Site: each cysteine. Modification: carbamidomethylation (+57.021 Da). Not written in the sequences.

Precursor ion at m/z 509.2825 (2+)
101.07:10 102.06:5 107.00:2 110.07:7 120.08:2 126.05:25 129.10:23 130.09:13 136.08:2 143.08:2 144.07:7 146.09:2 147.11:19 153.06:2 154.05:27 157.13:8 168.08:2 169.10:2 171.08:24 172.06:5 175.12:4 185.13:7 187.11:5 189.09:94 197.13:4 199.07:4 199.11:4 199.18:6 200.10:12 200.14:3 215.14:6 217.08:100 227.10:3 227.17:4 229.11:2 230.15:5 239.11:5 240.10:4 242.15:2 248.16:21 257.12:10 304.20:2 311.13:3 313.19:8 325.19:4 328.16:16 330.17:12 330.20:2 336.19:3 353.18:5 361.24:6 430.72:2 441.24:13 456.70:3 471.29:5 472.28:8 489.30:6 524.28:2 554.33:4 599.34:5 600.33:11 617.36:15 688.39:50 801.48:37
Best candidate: SELAQQITK (high, 99%)
Modifications: none
Elemental formula: C43H76N12O16
Calculated monoisotopic mass: 1016.5502 Da
Error: +0.2 ppm
Matched intensity: 75%
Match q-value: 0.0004
Measured neutral mass: 1016.550 Da
Order taken from the database: S1-E2
Assigned peaks: 147.11 (y1), 248.16 (y2), 361.24 (y3), 489.30 (y4), 617.36 (y5), 688.39 (y6), 801.48 (y7), 217.08 (b2), 330.17 (b3), 129.10 (y1-H2O), 130.09 (y1-NH3), 230.15 (y2-H2O), 471.29 (y4-H2O), 472.28 (y4-NH3), 599.34 (y5-H2O), 600.33 (y5-NH3), 336.19 (y6-NH3++), 199.07 (b2-H2O), 189.09 (a2), 157.13 (int. LA-CO), 185.13 (int. LA), 197.13 (int. IT-H2O), 200.10 (int. AQ), 215.14 (int. IT), 242.15 (int. QI), 257.12 (int. QQ), 313.19 (int. LAQ), 328.16 (int. AQQ), 441.24 (int. LAQQ), 101.07 (immonium Q), 102.06 (immonium E)

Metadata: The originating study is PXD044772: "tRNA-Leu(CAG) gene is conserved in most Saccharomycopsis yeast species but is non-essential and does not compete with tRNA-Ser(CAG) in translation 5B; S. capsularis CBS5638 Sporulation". The origin of the sample is Saccharomycopsis capsularis. Recorded for this sample: strain: CBS5638; material: cells; treatment: sporulation; time: 24 days; medium: YM agar. Digestion protease: trypsin. The spectra were recorded on Q Exactive. Fragment m/z values are singly charged equivalents where a charge could be assigned, and as recorded otherwise.